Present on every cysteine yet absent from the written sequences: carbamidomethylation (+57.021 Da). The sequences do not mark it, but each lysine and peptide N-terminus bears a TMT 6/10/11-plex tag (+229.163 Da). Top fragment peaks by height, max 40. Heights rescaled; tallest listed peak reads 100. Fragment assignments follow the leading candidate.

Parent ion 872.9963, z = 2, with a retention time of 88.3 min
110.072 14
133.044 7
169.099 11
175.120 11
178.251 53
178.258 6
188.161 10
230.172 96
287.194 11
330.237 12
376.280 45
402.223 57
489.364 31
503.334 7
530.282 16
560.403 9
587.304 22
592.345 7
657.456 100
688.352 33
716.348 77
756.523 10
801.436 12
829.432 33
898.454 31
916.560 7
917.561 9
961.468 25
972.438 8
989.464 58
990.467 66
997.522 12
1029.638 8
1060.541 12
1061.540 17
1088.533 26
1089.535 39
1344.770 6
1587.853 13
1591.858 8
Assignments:
ion	m/z
Imm-C(cam)	133.044
internal-PA	169.099
tag ion	230.172
b1	287.194
y1	376.280
b2	402.223
y2	489.364
b3	530.282
y3	560.403
b4	587.304
y4	657.456
a5	688.352
b5	716.348
y5	756.523
a6	801.436
b6	829.432
y6	916.560
a7	961.468
b7-NH3	972.438
b7	989.464
b7 13C	990.467
y7	1029.638
a8	1060.541
b8	1088.533
Rank 1: GDQGEICVPALK
Estimated confidence: 99%
Molecular formula: C70[13C]8H131N17[15N]2O23S; Calculated monoisotopic mass: 1743.9595 Da; Error: +10.6 ppm; Share of listed intensity explained: 75%; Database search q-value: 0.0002; Organism: Desulfitobacterium hafniense

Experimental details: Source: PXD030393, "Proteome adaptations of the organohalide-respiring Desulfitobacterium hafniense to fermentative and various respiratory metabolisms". The material is from Desulfitobacterium hafniense DCB-2. The sample: strain: DCB-2; material: cells; extract: OFF-Gel peptide fraction; fraction: 01. The proteins underwent trypsin digestion. Instrument used: Orbitrap Fusion Lumos. Fragmentation used: HCD.